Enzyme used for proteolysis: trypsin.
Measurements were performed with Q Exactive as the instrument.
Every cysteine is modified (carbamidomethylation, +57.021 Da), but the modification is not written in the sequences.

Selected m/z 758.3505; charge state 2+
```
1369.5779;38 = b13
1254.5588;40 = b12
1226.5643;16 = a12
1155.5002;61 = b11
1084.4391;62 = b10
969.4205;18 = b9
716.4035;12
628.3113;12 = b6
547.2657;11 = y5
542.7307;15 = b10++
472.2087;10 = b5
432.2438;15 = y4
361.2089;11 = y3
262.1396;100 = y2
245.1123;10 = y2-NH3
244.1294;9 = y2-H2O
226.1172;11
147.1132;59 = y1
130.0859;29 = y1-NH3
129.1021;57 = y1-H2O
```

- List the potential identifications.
  AGLDDRPEDDAVDK
Confidence: 99%

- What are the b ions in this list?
  b5, b6, b9, b10, b11, b12 and b13.

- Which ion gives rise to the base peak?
  Peak at m/z 262.1396, assigned y2: the last 2 residues (DK), charge 1+.

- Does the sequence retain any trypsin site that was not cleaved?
  No.

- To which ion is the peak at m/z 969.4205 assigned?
  The signal at m/z 969.4205 corresponds to b9, namely the first 9 residues (AGLDDRPED), charge 1+.